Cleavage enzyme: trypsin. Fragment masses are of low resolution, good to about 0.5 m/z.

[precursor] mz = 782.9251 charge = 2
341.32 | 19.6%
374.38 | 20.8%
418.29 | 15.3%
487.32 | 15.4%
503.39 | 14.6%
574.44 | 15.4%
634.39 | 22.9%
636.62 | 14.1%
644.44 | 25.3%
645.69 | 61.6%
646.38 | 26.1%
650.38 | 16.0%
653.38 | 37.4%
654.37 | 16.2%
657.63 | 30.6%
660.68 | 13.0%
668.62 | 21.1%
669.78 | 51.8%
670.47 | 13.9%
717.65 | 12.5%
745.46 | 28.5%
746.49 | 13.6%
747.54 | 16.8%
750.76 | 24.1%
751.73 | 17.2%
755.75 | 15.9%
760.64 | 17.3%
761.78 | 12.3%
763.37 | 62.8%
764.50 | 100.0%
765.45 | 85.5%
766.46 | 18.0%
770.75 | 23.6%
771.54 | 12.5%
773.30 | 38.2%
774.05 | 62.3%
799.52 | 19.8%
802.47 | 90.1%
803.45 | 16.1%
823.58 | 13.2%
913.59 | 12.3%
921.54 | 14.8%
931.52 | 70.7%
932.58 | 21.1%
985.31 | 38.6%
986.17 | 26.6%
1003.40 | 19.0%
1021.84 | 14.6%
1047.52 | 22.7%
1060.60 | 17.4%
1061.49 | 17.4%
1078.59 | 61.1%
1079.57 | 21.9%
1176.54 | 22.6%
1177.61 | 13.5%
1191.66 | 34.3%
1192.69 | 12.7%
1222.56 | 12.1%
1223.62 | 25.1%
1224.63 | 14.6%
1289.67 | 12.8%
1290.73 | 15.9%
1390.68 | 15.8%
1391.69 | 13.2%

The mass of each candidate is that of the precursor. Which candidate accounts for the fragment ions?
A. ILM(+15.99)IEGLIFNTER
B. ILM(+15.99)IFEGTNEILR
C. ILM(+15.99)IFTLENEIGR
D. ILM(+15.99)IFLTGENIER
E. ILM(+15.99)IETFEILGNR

B
A count of matched b and y ions gives 6 for A, 13 for B, 9 for C, 11 for D and 7 for E.

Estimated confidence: almost certain
Assignments:
- y5, 644.44
- y6, 745.46
- y7, 802.47
- y8, 931.52
- y9, 1078.59
- y10, 1191.66
- y11++, 669.78
- b3, 374.38
- b4, 487.32
- b5, 634.39
- b6, 763.37
- b8, 921.54
- b12, 1390.68
- y9-H2O, 1060.60
- prec-H2O++, 774.05
- y6 isotope, 746.49
- y7 isotope, 803.45
- y8 isotope, 932.58
- y9 isotope, 1079.57
- y10 isotope, 1192.69
- b12 isotope, 1391.69